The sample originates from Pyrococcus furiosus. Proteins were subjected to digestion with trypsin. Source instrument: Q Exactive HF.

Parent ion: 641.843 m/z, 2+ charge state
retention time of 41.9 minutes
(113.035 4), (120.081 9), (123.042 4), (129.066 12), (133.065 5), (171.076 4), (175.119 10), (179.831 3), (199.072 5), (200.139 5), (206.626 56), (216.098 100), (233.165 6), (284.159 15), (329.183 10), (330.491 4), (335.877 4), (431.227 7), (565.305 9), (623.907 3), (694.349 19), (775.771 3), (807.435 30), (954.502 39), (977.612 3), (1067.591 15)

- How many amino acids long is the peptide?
  Residues: 10.

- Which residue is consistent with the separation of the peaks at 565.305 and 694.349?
  The step is 129.044; glutamate (E) has residue mass 129.043 and matches it.

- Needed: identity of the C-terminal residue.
  Arginine, written R.

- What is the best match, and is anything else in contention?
  TNIFIENLYR, very strong

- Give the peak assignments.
  immonium F = 120.081, y1+ = 175.119, b2-NH3+ = 199.072, b2+ = 216.098, b3+ = 329.183, y4+ = 565.305, y5+ = 694.349, y6+ = 807.435, y7+ = 954.502, y8+ = 1067.591

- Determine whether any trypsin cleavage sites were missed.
  No missed cleavages.

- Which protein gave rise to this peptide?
  ORC1/DEAH AAA+ ATPase domain-containing protein (PF0128, Q8U4G0), residues 119 to 128.

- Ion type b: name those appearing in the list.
  b2 and b3.